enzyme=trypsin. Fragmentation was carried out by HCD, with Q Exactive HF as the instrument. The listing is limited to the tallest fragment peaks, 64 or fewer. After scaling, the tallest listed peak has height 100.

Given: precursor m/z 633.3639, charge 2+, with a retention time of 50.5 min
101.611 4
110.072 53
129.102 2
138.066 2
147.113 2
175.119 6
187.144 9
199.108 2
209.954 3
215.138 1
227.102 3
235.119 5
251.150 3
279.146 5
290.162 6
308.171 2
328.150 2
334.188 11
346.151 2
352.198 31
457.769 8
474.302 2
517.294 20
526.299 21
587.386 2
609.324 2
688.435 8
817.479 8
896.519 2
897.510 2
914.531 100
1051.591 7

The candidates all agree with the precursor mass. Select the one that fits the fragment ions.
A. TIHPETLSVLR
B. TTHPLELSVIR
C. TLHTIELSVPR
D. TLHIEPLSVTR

Candidate A: TIHPETLSVLR.

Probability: 99%
Assigned peaks: 110.072 (immonium H); 175.119 (y1); 187.144 (a2); 199.108 (int PE-CO); 215.138 (b2); 227.102 (int PE); 235.119 (int HP); 251.150 (int IH); 328.150 (int PET); 334.188 (b3-H2O); 352.198 (b3); 457.769 (y8++); 474.302 (y4); 517.294 (y9-H2O++); 526.299 (y9++); 587.386 (y5); 688.435 (y6); 817.479 (y7); 896.519 (y8-H2O); 897.510 (y8-NH3); 914.531 (y8); 1051.591 (y9)